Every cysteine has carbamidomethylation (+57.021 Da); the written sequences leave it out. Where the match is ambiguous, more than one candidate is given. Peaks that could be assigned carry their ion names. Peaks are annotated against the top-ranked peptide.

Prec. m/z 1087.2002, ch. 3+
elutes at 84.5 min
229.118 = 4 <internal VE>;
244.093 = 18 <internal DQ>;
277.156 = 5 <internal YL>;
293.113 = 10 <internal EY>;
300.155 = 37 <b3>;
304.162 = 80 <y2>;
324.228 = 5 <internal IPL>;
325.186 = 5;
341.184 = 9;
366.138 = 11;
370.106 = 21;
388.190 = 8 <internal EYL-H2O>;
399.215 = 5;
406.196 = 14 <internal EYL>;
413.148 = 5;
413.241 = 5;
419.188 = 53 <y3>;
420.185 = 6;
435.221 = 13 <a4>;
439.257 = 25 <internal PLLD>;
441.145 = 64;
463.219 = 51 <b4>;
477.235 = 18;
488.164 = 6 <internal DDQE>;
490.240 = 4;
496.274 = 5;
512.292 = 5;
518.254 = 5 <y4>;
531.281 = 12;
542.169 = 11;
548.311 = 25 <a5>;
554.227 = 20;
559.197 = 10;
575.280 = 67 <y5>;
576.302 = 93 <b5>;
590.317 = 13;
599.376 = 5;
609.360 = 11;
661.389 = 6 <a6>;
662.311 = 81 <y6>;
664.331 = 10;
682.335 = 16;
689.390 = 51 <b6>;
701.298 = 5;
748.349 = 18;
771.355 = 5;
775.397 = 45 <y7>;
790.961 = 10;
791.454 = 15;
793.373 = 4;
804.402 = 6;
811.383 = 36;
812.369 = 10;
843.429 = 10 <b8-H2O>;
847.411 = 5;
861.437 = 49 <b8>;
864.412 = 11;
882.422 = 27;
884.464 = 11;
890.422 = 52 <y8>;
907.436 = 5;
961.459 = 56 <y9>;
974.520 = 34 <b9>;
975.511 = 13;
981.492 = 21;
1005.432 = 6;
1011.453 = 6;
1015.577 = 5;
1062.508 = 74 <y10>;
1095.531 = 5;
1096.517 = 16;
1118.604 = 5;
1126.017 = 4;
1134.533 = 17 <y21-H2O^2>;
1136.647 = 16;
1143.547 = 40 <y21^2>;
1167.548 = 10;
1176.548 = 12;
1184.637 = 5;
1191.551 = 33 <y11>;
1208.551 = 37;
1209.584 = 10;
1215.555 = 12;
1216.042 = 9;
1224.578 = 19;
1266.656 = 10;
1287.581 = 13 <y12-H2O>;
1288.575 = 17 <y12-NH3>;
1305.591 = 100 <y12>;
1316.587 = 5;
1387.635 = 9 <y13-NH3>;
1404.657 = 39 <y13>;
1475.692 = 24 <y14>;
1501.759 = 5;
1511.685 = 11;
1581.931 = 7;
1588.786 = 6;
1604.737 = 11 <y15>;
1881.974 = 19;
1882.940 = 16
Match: AVEYLIN[Deamidated]GIPLLDDQEAVNETADLSGVDER
Assignment confidence: almost certain, 98%
Modifications: deamidation on N7 | Formula: C140H223N35O54 | Monoisotopic mass: 3258.5780 Da | Intensity explained: 64% | Bonds covered: 20 of 29 | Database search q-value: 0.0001 | Species: Psylliodes chrysocephalus | Residues the ladder does not order: A1-E3, N7-G8, P10-Q15, E29-R30

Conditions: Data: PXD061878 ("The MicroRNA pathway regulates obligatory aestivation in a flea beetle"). Material from Psylliodes chrysocephalus was analysed. Recorded for this sample: material: whole body, adult females (pool of 4). Cleaved with trypsin. Instrument: Q Exactive; fragmentation: HCD.